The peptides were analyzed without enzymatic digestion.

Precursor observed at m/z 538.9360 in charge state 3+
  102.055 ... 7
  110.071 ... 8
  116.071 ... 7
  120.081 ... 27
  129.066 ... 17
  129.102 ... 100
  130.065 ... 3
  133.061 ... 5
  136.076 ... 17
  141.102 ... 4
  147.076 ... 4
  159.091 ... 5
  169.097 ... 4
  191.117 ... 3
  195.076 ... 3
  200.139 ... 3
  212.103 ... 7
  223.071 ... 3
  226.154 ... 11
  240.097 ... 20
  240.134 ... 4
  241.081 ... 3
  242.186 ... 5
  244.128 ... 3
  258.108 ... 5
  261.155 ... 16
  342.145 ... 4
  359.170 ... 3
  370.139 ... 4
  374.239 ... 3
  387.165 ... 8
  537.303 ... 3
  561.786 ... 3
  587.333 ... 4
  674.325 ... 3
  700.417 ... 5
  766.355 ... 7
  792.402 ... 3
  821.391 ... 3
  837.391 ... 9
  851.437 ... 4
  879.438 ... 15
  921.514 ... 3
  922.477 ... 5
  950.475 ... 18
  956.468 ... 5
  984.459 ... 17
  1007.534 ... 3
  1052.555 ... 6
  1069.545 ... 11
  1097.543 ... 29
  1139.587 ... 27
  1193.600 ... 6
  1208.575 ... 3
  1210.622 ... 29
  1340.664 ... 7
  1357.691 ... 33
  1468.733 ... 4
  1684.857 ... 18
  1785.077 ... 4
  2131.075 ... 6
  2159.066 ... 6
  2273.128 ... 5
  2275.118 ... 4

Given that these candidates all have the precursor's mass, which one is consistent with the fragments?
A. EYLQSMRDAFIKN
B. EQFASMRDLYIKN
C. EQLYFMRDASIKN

The answer is B. Looking at matched b and y ions, we get 3 for A, 10 for B and 5 for C.

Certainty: 99%
Annotated peaks: 102.055 a_1, 120.081 immonium F, 133.061 y_1, 136.076 immonium Y, 240.097 b_2-H2O, 241.081 b_2-NH3, 244.128 y_2-NH3, 258.108 b_2, 261.155 y_2, 374.239 y_3, 387.165 b_3-H2O, 537.303 y_4, 561.786 y_9-NH3^2, 921.514 y_7, 1052.555 y_8, 1139.587 y_9, 1193.600 y_10-NH3, 1210.622 y_10, 1340.664 y_11-NH3, 1357.691 y_11, 1468.733 y_12-NH3